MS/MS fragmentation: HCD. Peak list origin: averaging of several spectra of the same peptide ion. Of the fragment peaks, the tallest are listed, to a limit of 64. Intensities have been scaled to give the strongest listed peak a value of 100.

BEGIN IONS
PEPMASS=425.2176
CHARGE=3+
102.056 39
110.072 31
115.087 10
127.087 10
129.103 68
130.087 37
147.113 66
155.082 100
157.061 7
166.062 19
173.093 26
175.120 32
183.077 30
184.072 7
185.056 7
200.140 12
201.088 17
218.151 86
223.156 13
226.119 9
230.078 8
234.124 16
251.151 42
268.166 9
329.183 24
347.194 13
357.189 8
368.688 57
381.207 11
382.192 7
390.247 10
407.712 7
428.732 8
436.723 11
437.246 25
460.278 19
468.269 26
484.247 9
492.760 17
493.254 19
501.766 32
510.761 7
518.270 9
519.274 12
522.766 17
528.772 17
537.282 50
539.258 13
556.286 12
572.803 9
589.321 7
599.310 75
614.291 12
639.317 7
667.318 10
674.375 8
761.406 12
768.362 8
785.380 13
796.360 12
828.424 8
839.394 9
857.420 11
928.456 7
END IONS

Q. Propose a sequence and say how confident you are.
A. EAAERQELEAK
Confidence: 0.99
Not ruled out: nothing close

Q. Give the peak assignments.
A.
- y1, 147.113
- y2, 218.151
- y3, 347.194
- y4, 460.278
- y5, 589.321
- y7^2+, 437.246
- y8^2+, 501.766
- y9^2+, 537.282
- y10^2+, 572.803
- b2, 201.088
- y1-H2O, 129.103
- y1-NH3, 130.087
- y2-H2O, 200.140
- y3-H2O, 329.183
- y7-NH3^2+, 428.732
- y8-H2O^2+, 492.760
- y8-NH3^2+, 493.254
- b2-H2O, 183.077
- b5-H2O, 539.258
- b6-H2O, 667.318
- b7-H2O, 796.360
- a1, 102.056
- a2, 173.093
- int(AER), 357.189

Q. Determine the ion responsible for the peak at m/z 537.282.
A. m/z 537.282 = y9^2+; the last 9 residues (AERQELEAK), charge 2+.